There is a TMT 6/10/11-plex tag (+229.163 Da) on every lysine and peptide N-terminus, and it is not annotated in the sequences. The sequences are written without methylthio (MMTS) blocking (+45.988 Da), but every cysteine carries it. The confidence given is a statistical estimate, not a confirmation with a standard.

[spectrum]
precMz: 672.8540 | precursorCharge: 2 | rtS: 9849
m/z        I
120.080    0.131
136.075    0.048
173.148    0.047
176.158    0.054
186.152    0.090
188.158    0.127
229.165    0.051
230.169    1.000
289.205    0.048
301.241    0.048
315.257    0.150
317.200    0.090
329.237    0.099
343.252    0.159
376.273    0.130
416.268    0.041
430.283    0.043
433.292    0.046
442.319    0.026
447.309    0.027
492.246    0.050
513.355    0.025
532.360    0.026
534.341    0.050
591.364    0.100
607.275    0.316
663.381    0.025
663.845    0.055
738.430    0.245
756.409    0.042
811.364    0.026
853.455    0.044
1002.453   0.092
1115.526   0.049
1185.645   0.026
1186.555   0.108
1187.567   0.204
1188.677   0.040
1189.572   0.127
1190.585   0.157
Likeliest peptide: LCDFGSAK
Probability correct: 0.99
Modified residues: only the fixed ones; Error: -3.6 ppm; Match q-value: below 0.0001
Interpreted peaks:
F immonium: 120.080
cleaved tag: 230.169
a1: 315.257
b1: 343.252
y1: 376.273
y2-NH3: 430.283
y2: 447.309
b2: 492.246
y3: 534.341
y4: 591.364
b3: 607.275
precursor-H2O 2+: 663.845
y5: 738.430
b5: 811.364
y6: 853.455
y7: 1002.453

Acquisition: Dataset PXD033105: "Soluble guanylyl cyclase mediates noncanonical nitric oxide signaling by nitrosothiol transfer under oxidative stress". The study covers Mus musculus and Rattus norvegicus. Proteolytic enzyme: trypsin. Instrument: Q Exactive HF.